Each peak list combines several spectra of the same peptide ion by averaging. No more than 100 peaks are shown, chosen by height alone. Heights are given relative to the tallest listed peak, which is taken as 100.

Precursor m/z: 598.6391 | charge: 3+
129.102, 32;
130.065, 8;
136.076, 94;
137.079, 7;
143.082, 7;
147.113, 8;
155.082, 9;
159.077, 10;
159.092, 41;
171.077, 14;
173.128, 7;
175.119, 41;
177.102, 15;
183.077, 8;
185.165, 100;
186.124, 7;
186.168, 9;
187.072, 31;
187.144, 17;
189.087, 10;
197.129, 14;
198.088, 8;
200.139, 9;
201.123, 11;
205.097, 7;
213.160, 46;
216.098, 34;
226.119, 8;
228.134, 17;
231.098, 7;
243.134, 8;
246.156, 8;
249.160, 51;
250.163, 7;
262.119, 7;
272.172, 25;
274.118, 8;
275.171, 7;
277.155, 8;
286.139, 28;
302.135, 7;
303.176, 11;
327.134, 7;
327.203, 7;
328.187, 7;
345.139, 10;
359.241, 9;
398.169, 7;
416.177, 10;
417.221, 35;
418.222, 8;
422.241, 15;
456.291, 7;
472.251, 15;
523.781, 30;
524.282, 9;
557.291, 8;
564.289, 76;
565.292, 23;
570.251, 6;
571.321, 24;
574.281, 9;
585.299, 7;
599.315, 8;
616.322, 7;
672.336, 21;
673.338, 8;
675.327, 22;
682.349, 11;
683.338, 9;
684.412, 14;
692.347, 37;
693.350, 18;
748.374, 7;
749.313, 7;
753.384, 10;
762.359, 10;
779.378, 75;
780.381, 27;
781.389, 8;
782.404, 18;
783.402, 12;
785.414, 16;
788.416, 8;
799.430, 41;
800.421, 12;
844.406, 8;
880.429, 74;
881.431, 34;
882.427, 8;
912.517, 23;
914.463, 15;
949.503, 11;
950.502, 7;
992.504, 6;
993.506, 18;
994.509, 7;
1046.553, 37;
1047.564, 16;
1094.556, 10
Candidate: VLN(+0.98)TEAATLTSQFNQR [0.99]
PTMs: deamidation on N3; Molecular formula: C76H124N22O28; Calculated monoisotopic mass: 1792.8955 Da; Protein match: Dipeptidyl carboxypeptidase (dcp, P24171); Position in protein: 160-175; Species: Escherichia coli
Peak assignments:
| m/z | ion |
|---|---|
| 185.165 | a2 |
| 564.289 | y4 |
| 779.378 | y6 |
| 880.429 | y7 |
| 213.160 | b2 |
| 175.119 | y1 |
| 692.347 | y5 |
| 417.221 | y3 |
| 881.431 | y7 M+1 |
| 780.381 | y6 M+1 |
| 565.292 | y4 M+1 |
| 675.327 | y5-NH3 |
| 693.350 | y5 M+1 |
| 993.506 | y8 |
| 303.176 | y2 |
| 762.359 | y6-NH3 |
| 1094.556 | y9 |
| 683.338 | y12++ |
| 186.168 | a2 M+1 |
| 418.222 | y3 M+1 |
| 882.427 | y7 M+2 |
| 781.389 | y6 M+2 |
| 994.509 | y8 M+1 |
| 328.187 | b3 |
| 302.135 | internal-TEA |

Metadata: Derived from Escherichia coli. These are HCD spectra.